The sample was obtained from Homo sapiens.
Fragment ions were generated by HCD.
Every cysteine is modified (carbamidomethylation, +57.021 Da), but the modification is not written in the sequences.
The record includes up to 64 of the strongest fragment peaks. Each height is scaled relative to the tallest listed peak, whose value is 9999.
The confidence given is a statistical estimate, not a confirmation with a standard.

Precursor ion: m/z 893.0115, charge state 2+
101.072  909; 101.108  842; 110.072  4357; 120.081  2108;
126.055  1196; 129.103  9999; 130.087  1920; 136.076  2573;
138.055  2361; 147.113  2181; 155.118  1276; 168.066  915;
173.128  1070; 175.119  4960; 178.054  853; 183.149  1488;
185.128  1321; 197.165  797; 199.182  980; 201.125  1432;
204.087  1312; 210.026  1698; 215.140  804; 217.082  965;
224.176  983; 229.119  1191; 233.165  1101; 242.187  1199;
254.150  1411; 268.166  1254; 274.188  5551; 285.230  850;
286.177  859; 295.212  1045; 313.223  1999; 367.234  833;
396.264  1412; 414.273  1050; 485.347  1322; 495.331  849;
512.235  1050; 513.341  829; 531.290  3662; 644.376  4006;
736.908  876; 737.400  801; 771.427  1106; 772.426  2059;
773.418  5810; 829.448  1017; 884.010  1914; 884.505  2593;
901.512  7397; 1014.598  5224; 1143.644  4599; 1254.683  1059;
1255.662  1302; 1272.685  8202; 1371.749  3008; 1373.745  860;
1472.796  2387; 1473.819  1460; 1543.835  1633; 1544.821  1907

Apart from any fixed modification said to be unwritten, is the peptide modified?
No, none.

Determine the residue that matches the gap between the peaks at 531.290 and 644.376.
That is a gap of 113.086, so it matches leucine or isoleucine (L/I) (residue mass 113.084).

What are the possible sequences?
KLATVEELKEIGAEVR (very strong)

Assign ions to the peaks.
ion	m/z
y11+	1272.685
y8+	901.512
y7+	773.418
y2+	274.188
y9+	1014.598
y1+	175.119
y10+	1143.644
y6+	644.376
y5+	531.290
y12+	1371.749
b8+	884.505
y13+	1472.796
y14++	772.426
b3+	313.223
p-H2O++	884.010
y14+	1543.835
int. TV	201.125
b4-H2O+	396.264
a5+	485.347
int. LA	185.128
y11-NH3+	1255.662
int. LAT-H2O	268.166
b2+	242.187
int. VE	229.119
b7+	771.427
int. TV-CO	173.128
y11-H2O+	1254.683
b4+	414.273
b3-H2O+	295.212
b2-H2O+	224.176
y13++	736.908
int. LAT	286.177
a3+	285.230
b5-H2O+	495.331
a1+	101.108
b5+	513.341

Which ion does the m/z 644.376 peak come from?
At m/z 644.376: y6+, corresponding to the last 6 residues (IGAEVR), charge 1+.

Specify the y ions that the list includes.
y1, y2, y5, y6, y7, y8, y9, y10, y11, y12, y13 and y14.

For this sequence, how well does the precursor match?
Taking 893.0095 as the calculated m/z, the error equals +2.3 ppm.

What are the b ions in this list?
b2, b3, b4, b5, b7 and b8.